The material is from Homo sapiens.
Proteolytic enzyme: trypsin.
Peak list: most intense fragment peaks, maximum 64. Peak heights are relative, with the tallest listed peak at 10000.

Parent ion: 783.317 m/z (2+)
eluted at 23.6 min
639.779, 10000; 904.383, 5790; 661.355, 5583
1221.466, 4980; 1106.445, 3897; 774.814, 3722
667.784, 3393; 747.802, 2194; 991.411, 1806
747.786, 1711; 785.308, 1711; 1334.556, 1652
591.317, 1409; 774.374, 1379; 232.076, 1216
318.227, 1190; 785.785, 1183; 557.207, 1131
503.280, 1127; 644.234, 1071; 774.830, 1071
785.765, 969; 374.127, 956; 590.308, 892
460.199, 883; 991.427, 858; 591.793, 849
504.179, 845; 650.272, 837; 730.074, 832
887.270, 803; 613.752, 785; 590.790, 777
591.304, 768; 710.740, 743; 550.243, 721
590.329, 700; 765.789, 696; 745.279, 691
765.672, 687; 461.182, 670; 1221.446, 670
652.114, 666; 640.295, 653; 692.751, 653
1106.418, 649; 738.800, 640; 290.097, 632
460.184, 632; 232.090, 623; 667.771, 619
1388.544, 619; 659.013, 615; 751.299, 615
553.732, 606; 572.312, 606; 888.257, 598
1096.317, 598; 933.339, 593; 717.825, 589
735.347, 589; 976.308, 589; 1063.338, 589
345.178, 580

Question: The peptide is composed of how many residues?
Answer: Peptide length = 14 residues.

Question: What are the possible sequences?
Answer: AC[Carbamidomethyl]LDDSY[Phospho]ASGEGLK
Confidence: 0.99
Competing matches: none found

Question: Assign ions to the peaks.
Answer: 232.08: b2 | 460.18: b4 | 503.28: y5 | 504.18: internal-C[Carbamidomethyl]LDD | 553.73: y10++ | 557.21: b5-H2O | 572.31: y6-H2O | 590.31: y6 | 644.23: b6-H2O | 661.36: y7 | 667.78: y12++ | 738.80: y13-H2O++ | 747.80: y13++ | 774.81: precursor-NH3++ | 887.27: b7-H2O | 904.38: y8 | 976.31: b8 | 991.41: y9 | 1063.34: b9 | 1106.45: y10 | 1221.47: y11 | 1334.56: y12

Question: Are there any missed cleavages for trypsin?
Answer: No, none.

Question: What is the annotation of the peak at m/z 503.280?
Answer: The peak at m/z 503.280 is assigned to y5, which represents the last 5 residues (GEGLK), charge 1+.

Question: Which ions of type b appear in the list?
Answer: b2, b4, b8 and b9.

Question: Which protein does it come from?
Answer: IQ motif and SEC7 domain-containing protein 1 (IQSEC1, Q6DN90), residues 905 to 918.